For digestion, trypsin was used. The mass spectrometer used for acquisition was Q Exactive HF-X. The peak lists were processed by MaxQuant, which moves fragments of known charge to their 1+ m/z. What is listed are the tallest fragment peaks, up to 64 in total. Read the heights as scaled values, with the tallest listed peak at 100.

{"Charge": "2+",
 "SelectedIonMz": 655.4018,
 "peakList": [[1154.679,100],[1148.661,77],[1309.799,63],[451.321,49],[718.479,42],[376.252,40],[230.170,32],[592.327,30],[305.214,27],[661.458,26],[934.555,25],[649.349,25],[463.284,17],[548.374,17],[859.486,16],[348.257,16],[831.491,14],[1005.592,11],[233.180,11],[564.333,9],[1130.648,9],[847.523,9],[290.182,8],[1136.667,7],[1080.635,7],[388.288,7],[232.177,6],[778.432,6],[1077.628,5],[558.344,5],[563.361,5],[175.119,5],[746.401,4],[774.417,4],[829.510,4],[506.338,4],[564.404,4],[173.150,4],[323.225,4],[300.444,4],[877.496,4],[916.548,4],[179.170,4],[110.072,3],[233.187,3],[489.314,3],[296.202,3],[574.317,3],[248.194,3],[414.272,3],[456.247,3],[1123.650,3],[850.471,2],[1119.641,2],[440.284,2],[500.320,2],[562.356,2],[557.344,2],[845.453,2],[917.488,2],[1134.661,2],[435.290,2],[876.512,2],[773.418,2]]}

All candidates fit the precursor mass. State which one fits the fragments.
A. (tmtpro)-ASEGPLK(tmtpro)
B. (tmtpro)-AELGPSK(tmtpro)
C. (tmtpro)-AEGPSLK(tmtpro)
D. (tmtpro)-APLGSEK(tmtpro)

(tmtpro)-ASEGPLK(tmtpro), choice A.

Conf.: high
Peak identities:
451.321 → y1
564.404 → y2
661.458 → y3
718.479 → y4
847.523 → y5
934.555 → y6
376.252 → b1
463.284 → b2
592.327 → b3
649.349 → b4
746.401 → b5
859.486 → b6
829.510 → y5-H2O
916.548 → y6-H2O
574.317 → b3-H2O
348.257 → a1
435.290 → a2
564.333 → a3
831.491 → a6
1309.799 → p
305.214 → whole tag